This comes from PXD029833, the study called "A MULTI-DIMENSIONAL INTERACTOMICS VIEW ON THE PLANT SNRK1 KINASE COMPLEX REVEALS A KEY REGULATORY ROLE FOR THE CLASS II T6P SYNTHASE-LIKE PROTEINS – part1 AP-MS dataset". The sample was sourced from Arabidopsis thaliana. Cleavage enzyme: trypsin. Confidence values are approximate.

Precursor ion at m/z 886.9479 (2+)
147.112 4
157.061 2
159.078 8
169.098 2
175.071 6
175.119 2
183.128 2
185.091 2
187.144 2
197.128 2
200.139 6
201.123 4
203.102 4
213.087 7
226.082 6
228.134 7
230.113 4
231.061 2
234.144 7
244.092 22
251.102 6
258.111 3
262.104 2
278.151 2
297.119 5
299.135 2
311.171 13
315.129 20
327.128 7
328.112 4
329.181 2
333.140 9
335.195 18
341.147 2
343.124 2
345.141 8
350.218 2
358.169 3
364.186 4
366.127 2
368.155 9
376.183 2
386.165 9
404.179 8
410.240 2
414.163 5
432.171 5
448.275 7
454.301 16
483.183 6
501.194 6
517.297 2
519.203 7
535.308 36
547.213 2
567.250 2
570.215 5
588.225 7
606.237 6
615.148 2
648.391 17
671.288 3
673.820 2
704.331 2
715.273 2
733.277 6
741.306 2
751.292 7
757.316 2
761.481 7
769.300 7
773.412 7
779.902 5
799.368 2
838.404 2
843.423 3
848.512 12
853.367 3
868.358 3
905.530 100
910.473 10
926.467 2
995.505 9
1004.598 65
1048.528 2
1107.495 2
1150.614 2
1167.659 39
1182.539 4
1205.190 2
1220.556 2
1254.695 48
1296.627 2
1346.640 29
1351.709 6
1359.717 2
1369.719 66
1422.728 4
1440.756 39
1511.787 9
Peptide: SSSAADSYVGSLISLTSK (high)
Modified residues: none
Monoisotopic mass: 1771.8840 Da
Error: -1.5 ppm
Share of listed intensity explained: 72%
Neutral mass: 1771.881 Da
Order not fixed by the main ion series: none
Peaks accounted for: y9 905.530, y13 1369.719, y10 1004.598, y12 1254.695, y14 1440.756, y11 1167.659, y5 535.308, b3-H2O 244.092, b4-H2O 315.129, y3 335.195, y6 648.391, y8 848.512, b4 333.140, b5-H2O 386.165, y15 1511.787, b5 404.179, int SA 159.078, int SAAD 345.141, y7 761.481, y2 234.144, y4 448.275, b8 769.300, b7-H2O 588.225, b8-H2O 751.292, b6 519.203, b6-H2O 501.194, int SY 251.102, y13-H2O 1351.709, b2 175.071, b7 606.237, int SAA 230.113, y1 147.112, int SL 201.123, y17 2+ 843.423, b9 868.358, y5-H2O 517.297, b3 262.104, b2-H2O 157.061, int DSY 366.127, b12-H2O 1107.495, a8 741.306, a5 376.183